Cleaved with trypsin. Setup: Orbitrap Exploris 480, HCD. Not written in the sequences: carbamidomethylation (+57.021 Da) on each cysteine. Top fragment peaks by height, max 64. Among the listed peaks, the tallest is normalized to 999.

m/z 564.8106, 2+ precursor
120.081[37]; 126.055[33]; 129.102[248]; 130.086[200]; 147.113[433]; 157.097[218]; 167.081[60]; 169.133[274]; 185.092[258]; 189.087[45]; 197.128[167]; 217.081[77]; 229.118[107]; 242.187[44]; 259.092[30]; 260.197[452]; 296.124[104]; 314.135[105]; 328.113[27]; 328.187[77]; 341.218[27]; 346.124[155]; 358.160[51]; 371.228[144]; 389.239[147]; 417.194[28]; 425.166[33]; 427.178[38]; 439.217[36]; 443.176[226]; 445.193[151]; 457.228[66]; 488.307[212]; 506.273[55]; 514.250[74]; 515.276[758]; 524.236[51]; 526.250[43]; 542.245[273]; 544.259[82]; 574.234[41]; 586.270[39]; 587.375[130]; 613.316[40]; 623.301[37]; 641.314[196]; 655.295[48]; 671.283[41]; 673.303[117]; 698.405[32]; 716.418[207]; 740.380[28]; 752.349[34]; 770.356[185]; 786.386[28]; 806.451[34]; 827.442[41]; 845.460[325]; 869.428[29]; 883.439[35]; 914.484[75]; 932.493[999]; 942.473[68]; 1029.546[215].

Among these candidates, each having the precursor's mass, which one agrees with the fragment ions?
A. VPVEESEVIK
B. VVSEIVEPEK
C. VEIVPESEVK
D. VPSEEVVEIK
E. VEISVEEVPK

VPSEEVVEIK, choice D. The number of matched b and y ions is 10 for A, 3 for B, 5 for C, 15 for D and 5 for E.

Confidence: 0.99
Peak assignments: 129.10 = y1-18; 130.09 = y1-17; 147.11 = y1; 157.10 = PS-28 internal; 167.08 = PS-18 internal; 169.13 = a2; 185.09 = PS internal; 189.09 = SE-28 internal; 197.13 = b2; 217.08 = SE internal; 229.12 = EV internal; 242.19 = y2-18; 259.09 = EE internal; 260.20 = y2; 296.12 = PSE-18 internal; 314.14 = PSE internal; 328.11 = SEE-18 internal; 328.19 = EVV internal; 346.12 = SEE internal; 358.16 = EEV internal; 371.23 = y3-18; 389.24 = y3; 443.18 = PSEE internal; 445.19 = SEEV internal; 457.23 = EEVV internal; 488.31 = y4; 506.27 = y9-18^2; 514.25 = a5; 515.28 = y9^2; 524.24 = b5-18; 542.25 = b5; 587.38 = y5; 613.32 = a6; 623.30 = b6-18; 641.31 = b6; 698.41 = y6-18; 716.42 = y6; 740.38 = b7; 827.44 = y7-18; 845.46 = y7; 869.43 = b8; 914.48 = y8-18; 932.49 = y8; 1029.55 = y9